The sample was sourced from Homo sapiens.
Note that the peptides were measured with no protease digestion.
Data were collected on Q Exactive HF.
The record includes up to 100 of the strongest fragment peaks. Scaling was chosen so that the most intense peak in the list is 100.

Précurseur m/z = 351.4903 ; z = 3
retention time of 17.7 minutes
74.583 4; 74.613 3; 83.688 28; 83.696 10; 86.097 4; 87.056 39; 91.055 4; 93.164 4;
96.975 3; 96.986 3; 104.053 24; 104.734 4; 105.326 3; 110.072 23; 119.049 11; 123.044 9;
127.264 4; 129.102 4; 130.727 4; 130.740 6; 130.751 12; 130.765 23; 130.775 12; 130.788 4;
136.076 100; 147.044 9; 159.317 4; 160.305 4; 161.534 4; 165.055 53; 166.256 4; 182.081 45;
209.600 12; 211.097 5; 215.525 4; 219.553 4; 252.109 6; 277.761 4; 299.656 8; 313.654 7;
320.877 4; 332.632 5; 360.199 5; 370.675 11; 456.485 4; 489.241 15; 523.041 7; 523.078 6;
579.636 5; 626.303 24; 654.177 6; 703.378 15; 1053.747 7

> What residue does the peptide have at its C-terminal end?
Tyrosine (Y).

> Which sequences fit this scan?
- SRSGTHNMY - 98%

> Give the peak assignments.
87.056  imm N
104.053  imm M
110.072  imm H
136.076  imm Y
182.081  y1
313.654  b6^2+
370.675  b7^2+
489.241  b5
626.303  b6

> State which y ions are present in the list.
y1.

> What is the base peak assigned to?
m/z 136.076, ion imm Y, the immonium ion of tyrosine.

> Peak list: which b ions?
b5, b6 and b7.

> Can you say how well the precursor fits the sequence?
The expected m/z is 351.4908, making the error -1.4 ppm.